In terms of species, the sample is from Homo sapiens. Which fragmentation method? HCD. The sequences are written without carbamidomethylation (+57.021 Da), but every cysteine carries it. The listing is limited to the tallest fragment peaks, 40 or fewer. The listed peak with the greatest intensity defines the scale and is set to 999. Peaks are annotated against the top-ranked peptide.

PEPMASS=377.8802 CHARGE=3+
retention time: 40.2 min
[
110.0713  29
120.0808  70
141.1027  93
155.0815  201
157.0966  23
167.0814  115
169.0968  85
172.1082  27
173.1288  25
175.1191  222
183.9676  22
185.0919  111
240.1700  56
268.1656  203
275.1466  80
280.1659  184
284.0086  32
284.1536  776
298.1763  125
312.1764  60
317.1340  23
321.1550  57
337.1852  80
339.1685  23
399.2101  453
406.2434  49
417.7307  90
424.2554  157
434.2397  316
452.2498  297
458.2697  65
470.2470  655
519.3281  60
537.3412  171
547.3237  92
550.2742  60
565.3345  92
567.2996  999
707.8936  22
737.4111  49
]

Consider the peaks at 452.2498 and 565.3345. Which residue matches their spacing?
The observed gap, 113.0847, agrees with the residue mass of leucine or isoleucine (L/I), 113.0841.

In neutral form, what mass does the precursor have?
The calculation (m/z − 1.00728) × 3 returns 1130.619 Da.

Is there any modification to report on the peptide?
No reportable modification.

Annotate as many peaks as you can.
- immonium H, 110.0713
- PA-CO internal, 141.1027
- PG internal, 155.0815
- a2, 157.0966
- b2-H2O, 167.0814
- PA internal, 169.0968
- y1, 175.1191
- b2, 185.0919
- LPG internal, 268.1656
- y5-H2O++, 275.1466
- b3-H2O, 280.1659
- y5++, 284.1536
- b3, 298.1763
- y2, 312.1764
- y3, 399.2101
- y8++, 417.7307
- a5, 424.2554
- b5-H2O, 434.2397
- b5, 452.2498
- y4, 470.2470
- a6, 537.3412
- b6-H2O, 547.3237
- y5-NH3, 550.2742
- b6, 565.3345
- y5, 567.2996
- y7, 737.4111

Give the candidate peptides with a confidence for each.
1. PSLPGLPASHR: near certain

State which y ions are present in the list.
y1, y2, y3, y4, y5, y7 and y8.

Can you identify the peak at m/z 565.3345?
m/z 565.3345 is labelled b6, which refers to the first 6 residues (PSLPGL), charge 1+.

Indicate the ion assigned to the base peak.
That peak, m/z 567.2996, is y5: the last 5 residues (PASHR), charge 1+.